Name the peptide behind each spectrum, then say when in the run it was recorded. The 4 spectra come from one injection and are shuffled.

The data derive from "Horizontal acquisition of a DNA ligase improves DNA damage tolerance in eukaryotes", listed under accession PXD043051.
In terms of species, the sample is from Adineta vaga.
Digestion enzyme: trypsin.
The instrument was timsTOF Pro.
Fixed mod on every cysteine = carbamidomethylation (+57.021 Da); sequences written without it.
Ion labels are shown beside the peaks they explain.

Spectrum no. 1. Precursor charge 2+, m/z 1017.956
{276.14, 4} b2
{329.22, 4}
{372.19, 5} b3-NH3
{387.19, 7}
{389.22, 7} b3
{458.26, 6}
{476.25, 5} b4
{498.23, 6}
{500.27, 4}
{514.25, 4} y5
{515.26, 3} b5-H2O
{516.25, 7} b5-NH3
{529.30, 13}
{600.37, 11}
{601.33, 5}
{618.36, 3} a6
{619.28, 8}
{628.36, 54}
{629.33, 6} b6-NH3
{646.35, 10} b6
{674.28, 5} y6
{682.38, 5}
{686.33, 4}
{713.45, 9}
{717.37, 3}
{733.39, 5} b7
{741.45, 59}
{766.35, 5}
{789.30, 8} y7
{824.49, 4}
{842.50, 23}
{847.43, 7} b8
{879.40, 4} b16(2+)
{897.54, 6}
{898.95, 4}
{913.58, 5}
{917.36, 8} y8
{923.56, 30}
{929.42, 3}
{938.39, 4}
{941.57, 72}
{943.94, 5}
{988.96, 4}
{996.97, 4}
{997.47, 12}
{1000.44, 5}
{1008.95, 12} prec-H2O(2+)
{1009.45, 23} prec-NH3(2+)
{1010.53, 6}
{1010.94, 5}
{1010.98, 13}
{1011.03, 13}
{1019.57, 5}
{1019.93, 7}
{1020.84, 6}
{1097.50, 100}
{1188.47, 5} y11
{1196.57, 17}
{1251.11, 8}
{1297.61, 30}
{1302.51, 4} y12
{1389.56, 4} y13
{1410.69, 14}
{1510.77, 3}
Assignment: QFISGLSNGDVQDCHVGAM [99%]
Elution time: 59.7 minutes

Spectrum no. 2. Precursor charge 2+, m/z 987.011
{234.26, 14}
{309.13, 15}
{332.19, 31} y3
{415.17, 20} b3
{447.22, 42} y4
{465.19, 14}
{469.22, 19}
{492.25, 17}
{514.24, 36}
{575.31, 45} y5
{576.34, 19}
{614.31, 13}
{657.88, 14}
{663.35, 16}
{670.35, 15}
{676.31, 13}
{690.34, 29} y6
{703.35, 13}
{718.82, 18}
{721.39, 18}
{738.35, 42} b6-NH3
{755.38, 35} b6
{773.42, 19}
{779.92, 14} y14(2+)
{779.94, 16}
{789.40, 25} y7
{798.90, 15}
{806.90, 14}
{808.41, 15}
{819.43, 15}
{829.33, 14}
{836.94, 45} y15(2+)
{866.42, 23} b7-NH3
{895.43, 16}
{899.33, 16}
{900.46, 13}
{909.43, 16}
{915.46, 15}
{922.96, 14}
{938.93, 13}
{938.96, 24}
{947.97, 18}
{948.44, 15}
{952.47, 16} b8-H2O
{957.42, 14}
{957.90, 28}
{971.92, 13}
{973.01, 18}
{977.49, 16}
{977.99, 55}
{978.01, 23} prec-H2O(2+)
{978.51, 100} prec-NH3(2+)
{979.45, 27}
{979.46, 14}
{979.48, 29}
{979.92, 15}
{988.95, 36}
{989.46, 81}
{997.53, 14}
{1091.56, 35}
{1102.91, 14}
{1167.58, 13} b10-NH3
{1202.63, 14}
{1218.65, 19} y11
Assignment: WNNLNLQSTLVDKN[+0.9840]GQK [95%]
Elution time: 43.3 minutes

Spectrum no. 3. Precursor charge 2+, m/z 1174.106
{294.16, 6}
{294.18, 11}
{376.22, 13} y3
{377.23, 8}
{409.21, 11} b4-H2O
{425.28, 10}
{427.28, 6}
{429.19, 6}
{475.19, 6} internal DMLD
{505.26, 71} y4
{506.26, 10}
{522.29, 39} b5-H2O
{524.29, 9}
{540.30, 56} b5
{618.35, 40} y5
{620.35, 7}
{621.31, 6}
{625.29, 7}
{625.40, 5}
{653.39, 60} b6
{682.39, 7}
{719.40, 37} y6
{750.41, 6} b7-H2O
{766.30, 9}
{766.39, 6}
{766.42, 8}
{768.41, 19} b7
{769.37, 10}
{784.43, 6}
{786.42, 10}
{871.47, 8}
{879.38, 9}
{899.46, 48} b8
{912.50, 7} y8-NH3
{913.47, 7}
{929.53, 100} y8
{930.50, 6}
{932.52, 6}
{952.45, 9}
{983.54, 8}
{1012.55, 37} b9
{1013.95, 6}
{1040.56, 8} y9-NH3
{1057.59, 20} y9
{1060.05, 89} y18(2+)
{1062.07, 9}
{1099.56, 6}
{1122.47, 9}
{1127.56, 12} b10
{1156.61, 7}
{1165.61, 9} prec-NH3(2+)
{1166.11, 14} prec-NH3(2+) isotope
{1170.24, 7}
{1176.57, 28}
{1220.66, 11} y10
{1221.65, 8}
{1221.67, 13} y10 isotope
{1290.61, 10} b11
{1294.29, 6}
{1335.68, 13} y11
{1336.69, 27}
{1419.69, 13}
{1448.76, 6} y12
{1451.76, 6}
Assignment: DIPTLIDMLDYQPLTIQ[+0.9840]QTK [98%]
Elution time: 98.4 minutes

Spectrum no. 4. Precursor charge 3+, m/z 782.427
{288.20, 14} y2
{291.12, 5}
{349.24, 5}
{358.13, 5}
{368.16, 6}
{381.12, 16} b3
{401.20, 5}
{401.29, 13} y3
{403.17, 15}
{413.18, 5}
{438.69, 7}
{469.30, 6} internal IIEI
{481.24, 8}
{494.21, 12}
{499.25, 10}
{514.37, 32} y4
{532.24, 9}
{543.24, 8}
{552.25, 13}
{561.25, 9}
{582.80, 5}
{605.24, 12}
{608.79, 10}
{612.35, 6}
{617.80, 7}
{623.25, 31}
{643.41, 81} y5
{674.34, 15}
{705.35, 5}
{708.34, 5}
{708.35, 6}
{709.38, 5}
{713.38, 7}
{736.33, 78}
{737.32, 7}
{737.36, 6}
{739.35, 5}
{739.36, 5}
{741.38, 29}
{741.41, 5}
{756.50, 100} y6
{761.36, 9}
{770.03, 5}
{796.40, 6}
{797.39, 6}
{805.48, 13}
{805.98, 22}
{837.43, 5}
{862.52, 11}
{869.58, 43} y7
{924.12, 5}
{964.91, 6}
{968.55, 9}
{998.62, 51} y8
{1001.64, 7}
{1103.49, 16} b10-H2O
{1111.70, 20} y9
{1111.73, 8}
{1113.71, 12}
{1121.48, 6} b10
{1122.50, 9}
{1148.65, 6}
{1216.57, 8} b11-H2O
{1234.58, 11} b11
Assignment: YGCVELPNTSIIEILEILLR [99%]
Elution time: 103.5 minutes